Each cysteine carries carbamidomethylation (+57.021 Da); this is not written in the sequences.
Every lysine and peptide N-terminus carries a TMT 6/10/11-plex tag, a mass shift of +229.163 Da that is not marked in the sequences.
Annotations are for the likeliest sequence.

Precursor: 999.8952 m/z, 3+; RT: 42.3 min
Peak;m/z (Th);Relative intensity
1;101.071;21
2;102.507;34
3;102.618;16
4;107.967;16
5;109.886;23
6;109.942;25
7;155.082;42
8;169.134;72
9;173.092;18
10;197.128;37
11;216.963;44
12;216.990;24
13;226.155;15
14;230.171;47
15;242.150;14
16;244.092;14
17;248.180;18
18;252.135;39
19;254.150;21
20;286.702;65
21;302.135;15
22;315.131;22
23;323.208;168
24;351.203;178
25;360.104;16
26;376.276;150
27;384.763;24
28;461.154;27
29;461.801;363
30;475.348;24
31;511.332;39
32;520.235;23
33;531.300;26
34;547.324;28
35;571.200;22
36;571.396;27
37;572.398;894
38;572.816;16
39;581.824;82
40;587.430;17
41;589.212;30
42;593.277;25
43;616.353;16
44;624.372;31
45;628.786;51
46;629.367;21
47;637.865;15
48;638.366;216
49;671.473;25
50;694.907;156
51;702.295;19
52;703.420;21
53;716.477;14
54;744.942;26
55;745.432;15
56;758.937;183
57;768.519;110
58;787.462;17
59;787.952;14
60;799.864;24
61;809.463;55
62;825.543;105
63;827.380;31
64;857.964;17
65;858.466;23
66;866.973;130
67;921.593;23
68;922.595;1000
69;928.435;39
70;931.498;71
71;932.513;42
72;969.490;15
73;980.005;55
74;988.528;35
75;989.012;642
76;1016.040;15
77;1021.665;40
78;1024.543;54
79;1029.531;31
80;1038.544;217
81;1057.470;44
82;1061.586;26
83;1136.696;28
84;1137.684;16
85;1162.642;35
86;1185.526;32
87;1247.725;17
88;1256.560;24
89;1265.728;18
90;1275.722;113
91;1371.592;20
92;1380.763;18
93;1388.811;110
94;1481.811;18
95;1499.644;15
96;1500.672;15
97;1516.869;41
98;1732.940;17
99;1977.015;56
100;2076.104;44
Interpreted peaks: 376.276 y1; 475.348 y2; 572.398 y3; 286.702 y3++; 671.473 y4; 768.519 y5; 384.763 y5++; 825.543 y6; 922.595 y7; 461.801 y7++; 1021.665 y8; 511.332 y8++; 1136.696 y9; 1265.728 y10; 1380.763 y11; 1481.811 y12; 587.430 b1; 716.477 b2; 1061.586 b5; 531.300 b5++; 1162.642 b6; 581.824 b6++; 1275.722 b7; 638.366 b7++; 1388.811 b8; 694.907 b8++; 1516.869 b9; 758.937 b9++; 809.463 b10++; 1732.940 b11; 866.973 b11++; 931.498 b12++; 1977.015 b13; 989.012 b13++; 2076.104 b14; 1038.544 b14++; 1247.725 y10-H2O; 624.372 y10-H2O++; 572.816 b6-H2O++; 629.367 b7-H2O++; 857.964 b11-H2O++; 858.466 b11-NH3++; 980.005 b13-H2O++; 1029.531 b14-H2O++; 155.082 internal-PG; 169.134 internal-VP-CO; 197.128 internal-VP; 242.150 internal-IQ; 252.135 internal-PGP; 254.150 internal-VPG; 351.203 internal-VPGP; 360.104 internal-DED; 461.154 internal-TDED; 547.324 internal-PGPVPV; 101.071 immonium Q; 230.171 intact tag
Leading candidate: KESEETIIQTDEDVPGPVPVK, 0.99
Molecular formula: C124[13C]12H224N27[15N]3O44
Mass error: +3.7 ppm
Cleavages seen: 18 of 20
Protein: protein-tyrosine-phosphatase (Ptprk, A0ABK0LF19)

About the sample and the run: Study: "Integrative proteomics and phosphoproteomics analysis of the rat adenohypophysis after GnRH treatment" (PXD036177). Sample origin: Rattus norvegicus. The sample: material: adenohypophysis; multiplexed conditions: negative control and GnRH (gonadorelin) treated. The enzyme used for digestion was trypsin. For these measurements the instrument was Q Exactive HF and fragmentation was done by HCD.